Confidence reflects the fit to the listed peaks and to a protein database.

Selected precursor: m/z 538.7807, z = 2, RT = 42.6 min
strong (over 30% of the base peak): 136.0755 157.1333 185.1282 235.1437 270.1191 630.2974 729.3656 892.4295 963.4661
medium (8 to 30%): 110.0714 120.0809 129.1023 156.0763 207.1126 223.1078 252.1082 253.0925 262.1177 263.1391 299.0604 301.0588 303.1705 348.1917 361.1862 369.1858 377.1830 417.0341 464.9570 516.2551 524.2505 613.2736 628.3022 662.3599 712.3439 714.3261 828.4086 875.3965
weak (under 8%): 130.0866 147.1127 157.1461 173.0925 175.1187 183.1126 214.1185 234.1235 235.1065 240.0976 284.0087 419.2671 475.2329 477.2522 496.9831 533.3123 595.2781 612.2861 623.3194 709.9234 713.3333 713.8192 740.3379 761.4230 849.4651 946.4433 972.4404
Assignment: IAYVNFVNH
Confidence in the match: 0.99
Modifications: none | Bond coverage: 8 of 8 | Species: Homo sapiens | Precursor neutral mass: 1075.547 Da | Residues the ladder does not order: none
Interpreted peaks: 110.0714 imm(H), 120.0809 imm(F), 136.0755 imm(Y), 156.0763 y1, 157.1333 a2, 185.1282 b2, 207.1126 int. AY-28, 214.1185 int. VN, 234.1235 int. NF-28, 235.1065 int. AY, 235.1437 int. YV-28, 252.1082 y2-18, 253.0925 y2-17, 262.1177 int. NF, 263.1391 int. YV, 270.1191 y2, 348.1917 b3, 361.1862 int. VNF, 369.1858 y3, 377.1830 int. YVN, 516.2551 y4, 524.2505 int. YVNF, 613.2736 y5-17, 630.2974 y5, 712.3439 y6-17, 729.3656 y6, 875.3965 y7-17, 892.4295 y7, 946.4433 y8-17, 963.4661 y8

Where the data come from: Species: Homo sapiens. Fragmentation method: HCD.